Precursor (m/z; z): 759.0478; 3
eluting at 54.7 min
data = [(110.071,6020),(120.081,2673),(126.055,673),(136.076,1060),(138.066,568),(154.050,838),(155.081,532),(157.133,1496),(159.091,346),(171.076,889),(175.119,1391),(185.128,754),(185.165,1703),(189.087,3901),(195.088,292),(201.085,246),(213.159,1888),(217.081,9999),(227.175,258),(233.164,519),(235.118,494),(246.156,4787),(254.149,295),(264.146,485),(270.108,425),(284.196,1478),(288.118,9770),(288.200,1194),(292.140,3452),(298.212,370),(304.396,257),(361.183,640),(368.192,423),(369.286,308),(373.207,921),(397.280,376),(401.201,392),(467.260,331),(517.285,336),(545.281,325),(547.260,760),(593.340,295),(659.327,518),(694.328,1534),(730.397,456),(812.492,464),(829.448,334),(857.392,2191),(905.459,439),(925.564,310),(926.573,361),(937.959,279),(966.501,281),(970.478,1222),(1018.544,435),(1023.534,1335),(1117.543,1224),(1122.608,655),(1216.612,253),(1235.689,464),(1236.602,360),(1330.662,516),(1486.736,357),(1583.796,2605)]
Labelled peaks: y1 (175.119) | y2 (246.156) | y3 (361.183) | y4 (547.260) | y5 (694.328) | y6 (857.392) | y7 (970.478) | y8 (1117.543) | y9 (1216.612) | y10 (1330.662) | y12 (1486.736) | y13 (1583.796) | y16 2+ (937.959) | b2 (217.081) | b3 (288.118) | b4 (401.201) | b3-H2O (270.108) | a2 (189.087) | a4 (373.207) | internal PG (155.081) | internal AI-CO (157.133) | internal AI (185.128) | internal GH (195.088) | internal EA (201.085) | internal HP (235.118) | internal PGV (254.149) | internal PGH (292.140) | internal PGVN (368.192) | internal PGVNV (467.260) | internal PGHPGV (545.281) | immonium H (110.071) | immonium F (120.081) | immonium Y (136.076) | immonium W (159.091)
Putative peptide: SEAIPGHPGVNVFLYFWDAR, probability 0.99
Elemental formula: C108H151N27O28 | Intensity explained: 77% | Cleavages seen: 15 of 19

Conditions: The sample was taken from Prorocentrum donghaiense. Sample details: material: cells (field phytoplankton); setting: coastal sea, dinoflagellate bloom area; extract: tryptic peptides, high-pH reversed-phase fraction. For digestion, trypsin was used. Run on Q Exactive HF, fragmented with HCD.